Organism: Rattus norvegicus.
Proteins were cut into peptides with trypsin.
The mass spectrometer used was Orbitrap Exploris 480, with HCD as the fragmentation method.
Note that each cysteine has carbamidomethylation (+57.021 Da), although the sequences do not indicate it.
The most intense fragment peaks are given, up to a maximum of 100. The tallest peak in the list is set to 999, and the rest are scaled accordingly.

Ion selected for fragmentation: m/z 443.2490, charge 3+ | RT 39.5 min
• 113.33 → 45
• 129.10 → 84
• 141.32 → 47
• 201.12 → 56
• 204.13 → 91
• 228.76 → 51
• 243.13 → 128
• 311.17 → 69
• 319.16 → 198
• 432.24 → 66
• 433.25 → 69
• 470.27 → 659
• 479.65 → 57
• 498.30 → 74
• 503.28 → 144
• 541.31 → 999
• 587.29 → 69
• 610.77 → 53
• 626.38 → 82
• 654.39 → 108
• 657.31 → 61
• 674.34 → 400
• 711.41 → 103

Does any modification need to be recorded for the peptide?
No modification to report.

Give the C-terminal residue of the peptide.
Lysine, written K.

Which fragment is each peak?
y2 204.13; y3 319.16; y4 432.24; y5 503.28; y7 674.34; b4 470.27; b5 541.31; b6 654.39; b7 711.41; y1-H2O 129.10; y7-NH3 657.31

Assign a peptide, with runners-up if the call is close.
RVVDALGNAIDGK 99%

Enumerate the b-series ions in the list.
b4, b5, b6 and b7.

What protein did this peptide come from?
ATP synthase F(1) complex subunit alpha, mitochondrial (Atp5f1a, P15999), residues 149 to 161; it is shared, with other genes numbering 1.

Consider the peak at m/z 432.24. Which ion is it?
m/z 432.24 = y4; the last 4 residues (IDGK), charge 1+.